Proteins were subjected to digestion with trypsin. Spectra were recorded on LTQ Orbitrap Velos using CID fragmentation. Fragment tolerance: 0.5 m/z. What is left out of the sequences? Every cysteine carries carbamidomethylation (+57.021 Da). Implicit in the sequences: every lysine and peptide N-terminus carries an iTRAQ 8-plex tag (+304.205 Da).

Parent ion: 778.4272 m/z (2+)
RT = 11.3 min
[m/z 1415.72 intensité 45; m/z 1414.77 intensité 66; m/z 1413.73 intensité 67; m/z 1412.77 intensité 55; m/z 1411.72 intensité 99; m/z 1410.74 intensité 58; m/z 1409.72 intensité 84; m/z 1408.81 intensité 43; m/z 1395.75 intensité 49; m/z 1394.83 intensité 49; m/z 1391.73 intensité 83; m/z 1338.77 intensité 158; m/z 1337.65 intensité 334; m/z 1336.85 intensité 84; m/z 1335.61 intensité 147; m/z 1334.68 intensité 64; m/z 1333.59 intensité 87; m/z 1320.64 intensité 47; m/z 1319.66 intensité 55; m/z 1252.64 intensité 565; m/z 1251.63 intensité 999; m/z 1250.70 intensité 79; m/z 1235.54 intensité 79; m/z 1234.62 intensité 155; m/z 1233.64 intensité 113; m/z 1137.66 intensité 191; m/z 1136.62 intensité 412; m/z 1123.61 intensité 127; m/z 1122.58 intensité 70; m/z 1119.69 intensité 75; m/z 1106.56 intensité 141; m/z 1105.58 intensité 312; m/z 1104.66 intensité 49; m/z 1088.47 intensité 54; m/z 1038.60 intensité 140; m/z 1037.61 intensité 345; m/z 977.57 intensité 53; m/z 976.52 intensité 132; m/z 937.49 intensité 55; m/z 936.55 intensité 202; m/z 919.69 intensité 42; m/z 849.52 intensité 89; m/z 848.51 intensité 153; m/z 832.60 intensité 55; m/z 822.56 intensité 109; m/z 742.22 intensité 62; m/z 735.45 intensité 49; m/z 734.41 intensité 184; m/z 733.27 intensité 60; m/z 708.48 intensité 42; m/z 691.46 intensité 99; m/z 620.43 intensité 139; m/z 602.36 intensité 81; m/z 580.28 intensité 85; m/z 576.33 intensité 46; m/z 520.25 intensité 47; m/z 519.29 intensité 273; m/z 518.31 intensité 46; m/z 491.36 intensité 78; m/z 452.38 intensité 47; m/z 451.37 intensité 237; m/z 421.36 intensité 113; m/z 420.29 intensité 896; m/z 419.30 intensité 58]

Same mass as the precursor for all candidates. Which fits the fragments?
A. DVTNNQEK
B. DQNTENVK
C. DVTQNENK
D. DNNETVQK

Select A (DVTNNQEK).

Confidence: 99%
Explained peaks:
- y(1)+, 451.37
- y(2)+, 580.28
- y(3)+, 708.48
- y(4)+, 822.56
- y(5)+, 936.55
- y(6)+, 1037.61
- y(7)+, 1136.62
- b(1)+, 420.29
- b(3)+, 620.43
- b(4)+, 734.41
- b(5)+, 848.51
- b(6)+, 976.52
- b(7)+, 1105.58
- y(3)-NH3+, 691.46
- y(7)-NH3+, 1119.69
- b(3)-H2O+, 602.36
- b(7)-NH3+, 1088.47
- a(2)+, 491.36
- b(2)+ or y(6)++, 519.29
- b(1)+ M+1, 421.36
- y(1)+ M+1, 452.38
- b(4)+ M+1, 735.45
- b(5)+ M+1, 849.52
- y(5)+ M+1, 937.49
- b(6)+ M+1, 977.57
- y(6)+ M+1, 1038.60
- b(7)+ M+1, 1106.56
- y(7)+ M+1, 1137.66